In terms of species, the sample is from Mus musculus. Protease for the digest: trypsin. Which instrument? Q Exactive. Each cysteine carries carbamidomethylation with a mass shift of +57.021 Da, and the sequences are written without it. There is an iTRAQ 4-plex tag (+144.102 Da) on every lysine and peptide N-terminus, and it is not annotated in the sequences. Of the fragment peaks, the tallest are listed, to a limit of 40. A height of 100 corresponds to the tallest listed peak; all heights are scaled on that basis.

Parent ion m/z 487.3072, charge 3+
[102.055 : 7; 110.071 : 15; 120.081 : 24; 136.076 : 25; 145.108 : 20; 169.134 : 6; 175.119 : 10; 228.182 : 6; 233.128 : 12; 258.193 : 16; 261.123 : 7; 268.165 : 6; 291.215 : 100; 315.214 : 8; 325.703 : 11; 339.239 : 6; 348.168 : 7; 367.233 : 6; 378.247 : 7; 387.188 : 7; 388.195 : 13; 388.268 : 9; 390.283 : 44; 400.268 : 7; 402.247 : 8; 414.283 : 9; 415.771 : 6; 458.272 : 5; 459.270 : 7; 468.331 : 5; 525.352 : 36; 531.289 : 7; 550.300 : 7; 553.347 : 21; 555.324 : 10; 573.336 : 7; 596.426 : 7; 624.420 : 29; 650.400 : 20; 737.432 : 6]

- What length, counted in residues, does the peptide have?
  A total of 11 residues.

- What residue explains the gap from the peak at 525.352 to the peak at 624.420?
  Subtraction gives 99.068, which matches the residue mass of valine (V) (99.068).

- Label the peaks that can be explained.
  291.215 y1 +K; 390.283 y2 +V; 553.347 y3 +Y; 650.400 y4 +P; 325.703 y4 2+; 737.432 y5 +S; 258.193 b1 +L; 468.331 b3 +PL; 525.352 b4 +G; 624.420 b5 +V; 596.426 a5; 233.128 int. PY-CO; 261.123 int. PY; 268.165 int. PLG; 367.233 int. PLGV; 136.076 imm Y; 145.108 cleaved tag

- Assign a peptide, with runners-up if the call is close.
  LPLGVVSPYVK
Posterior probability: 99%

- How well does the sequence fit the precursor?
  Referenced to the computed m/z of 487.3091, the error is -3.8 ppm.

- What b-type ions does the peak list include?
  b1, b3, b4 and b5.